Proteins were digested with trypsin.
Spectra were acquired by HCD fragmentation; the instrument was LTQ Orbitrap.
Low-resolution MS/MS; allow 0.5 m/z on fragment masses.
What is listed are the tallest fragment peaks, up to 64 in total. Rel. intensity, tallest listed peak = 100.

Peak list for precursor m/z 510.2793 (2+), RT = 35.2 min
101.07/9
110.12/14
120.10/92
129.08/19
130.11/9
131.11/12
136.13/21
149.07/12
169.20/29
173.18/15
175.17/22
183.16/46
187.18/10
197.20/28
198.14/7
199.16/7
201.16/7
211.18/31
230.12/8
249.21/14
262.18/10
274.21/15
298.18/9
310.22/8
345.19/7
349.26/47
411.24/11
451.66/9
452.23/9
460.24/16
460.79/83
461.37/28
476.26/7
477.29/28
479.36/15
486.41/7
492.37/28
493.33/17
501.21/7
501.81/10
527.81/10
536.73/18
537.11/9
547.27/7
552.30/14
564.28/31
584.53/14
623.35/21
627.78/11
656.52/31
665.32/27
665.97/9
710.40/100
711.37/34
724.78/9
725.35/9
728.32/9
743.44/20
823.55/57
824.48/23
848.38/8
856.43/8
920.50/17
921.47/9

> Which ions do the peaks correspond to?
mz,ion
274.21,y2
552.30,y4
623.35,y5
710.40,y6
823.55,y7
920.50,y8
460.79,y8^2
197.20,b2
310.22,b3
728.32,b7-H2O
169.20,a2
501.21,precursor-H2O^2
136.13,imm Y
711.37,y6 13C
824.48,y7 13C
921.47,y8 13C

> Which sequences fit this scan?
VPLSAYDRV 99%

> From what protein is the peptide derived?
Serine/arginine repetitive matrix protein 2 (Srrm2, Q8BTI8), residues 2338 to 2346.